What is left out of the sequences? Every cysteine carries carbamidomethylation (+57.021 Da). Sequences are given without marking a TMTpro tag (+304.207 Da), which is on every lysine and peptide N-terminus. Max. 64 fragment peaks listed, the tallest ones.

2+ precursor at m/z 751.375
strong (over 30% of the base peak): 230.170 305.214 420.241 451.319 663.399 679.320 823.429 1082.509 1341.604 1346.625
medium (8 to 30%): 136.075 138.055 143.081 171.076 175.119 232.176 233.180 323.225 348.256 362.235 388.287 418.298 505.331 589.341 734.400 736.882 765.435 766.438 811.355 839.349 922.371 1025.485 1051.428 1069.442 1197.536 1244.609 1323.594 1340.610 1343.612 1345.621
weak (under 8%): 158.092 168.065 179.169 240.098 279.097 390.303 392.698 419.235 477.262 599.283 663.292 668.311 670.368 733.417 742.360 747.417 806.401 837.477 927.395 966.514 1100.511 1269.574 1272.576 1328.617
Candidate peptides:
  N(+0.98)GSDCPDK	98%
Chemical formula: C49[13C]14H102N12[15N]4O23S
Calculated mass: 1500.7376 Da
Intensity explained: 41%
Bonds covered: 5 of 7
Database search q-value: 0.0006
Source protein: Lactotransferrin (LTF, P02788)
Location: 642-649
Observed mass: 1500.735 Da
Residues the ladder does not order: S3-D4, P6-D7
Annotation: 305.214 cleaved tag, 420.241 b1, 451.319 y1, 477.262 b2, 663.399 y3, 679.320 b4, 806.401 y4-17, 811.355 a5, 823.429 y4, 839.349 b5, 1025.485 y6, 1051.428 b7, 1082.509 y7

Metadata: The specimen is from Homo sapiens. Digest: trypsin. The instrument was Orbitrap Exploris 480, and the fragmentation method was HCD.